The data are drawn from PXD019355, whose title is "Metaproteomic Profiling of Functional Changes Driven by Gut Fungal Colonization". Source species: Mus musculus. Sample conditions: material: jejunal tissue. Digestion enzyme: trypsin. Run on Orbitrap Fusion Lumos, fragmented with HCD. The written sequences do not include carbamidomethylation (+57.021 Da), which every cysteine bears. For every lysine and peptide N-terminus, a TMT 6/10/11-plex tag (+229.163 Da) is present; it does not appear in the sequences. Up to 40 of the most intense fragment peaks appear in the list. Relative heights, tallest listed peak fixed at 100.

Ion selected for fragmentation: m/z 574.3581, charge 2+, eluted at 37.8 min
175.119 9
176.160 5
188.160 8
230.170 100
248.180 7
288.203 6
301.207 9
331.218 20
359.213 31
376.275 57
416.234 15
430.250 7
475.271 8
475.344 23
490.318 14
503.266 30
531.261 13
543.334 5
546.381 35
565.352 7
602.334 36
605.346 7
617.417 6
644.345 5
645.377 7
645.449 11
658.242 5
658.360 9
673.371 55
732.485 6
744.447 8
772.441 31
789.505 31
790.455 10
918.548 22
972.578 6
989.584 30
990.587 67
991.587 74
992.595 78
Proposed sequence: EGSVAVK (high)
Modifications: only the fixed ones; Chemical formula: C45[13C]8H92N10[15N]2O15; Precursor error: +0.2 ppm; Intensity explained: 56%; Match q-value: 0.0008; Taxon: Mus musculus; Observed mass: 1146.702 Da
Annotated peaks:
y1 376.275
y2 475.344
y3 546.381
y4 645.449
y5 732.485
y6 789.505
b1 359.213
b2 416.234
b3 503.266
b4 602.334
b5 673.371
b6 772.441
a1 331.218
a3 475.271
a5 645.377
a6 744.447
precursor-H2O 2+ 565.352
tag ion 230.170